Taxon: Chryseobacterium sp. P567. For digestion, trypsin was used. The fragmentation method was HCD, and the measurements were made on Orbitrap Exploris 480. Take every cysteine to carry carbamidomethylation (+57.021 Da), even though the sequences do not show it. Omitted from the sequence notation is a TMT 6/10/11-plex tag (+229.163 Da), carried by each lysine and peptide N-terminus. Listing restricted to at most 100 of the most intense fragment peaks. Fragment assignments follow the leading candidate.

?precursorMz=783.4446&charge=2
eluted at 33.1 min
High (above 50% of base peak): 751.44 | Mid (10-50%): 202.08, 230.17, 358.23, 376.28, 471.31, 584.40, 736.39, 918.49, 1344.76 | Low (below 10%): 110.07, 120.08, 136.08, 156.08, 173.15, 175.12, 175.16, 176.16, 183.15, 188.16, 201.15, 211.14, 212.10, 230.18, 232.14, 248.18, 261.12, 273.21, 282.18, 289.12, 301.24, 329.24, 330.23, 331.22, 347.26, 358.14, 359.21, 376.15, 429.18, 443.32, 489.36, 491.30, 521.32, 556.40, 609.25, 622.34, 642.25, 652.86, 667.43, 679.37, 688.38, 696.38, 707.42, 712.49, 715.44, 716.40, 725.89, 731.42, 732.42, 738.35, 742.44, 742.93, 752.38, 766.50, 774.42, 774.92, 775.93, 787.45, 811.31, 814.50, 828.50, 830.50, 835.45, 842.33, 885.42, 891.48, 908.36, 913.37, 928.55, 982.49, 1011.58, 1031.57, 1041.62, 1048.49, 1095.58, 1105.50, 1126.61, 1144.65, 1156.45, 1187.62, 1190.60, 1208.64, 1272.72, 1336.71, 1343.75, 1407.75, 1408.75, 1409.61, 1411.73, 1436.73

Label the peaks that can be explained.
ion	m/z
y1	376.28
y2	491.30
y3	622.34
y4	679.37
y5	736.39
y6	835.45
y7	982.49
y8	1095.58
y9	1208.64
b1	358.23
b2	471.31
b3	584.40
b5	830.50
b9	1190.60
y7-CH4SO	918.49
y8-CH4SO	1031.57
y9-CH4SO	1144.65
b4-CH4SO	667.43
b5-CH4SO	766.50
b8-CH4SO	1011.58
b9-CH4SO	1126.61
a1	330.23
a2	443.32
a3	556.40
p-CH4SO++	751.44
p-NH3++	774.92
cleaved tag	230.17

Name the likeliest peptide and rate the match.
  QLLM(ox)VGGMDK: 98%

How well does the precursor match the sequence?
A theoretical m/z of 783.4434 puts the error at +1.5 ppm.

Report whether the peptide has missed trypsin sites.
No missed sites.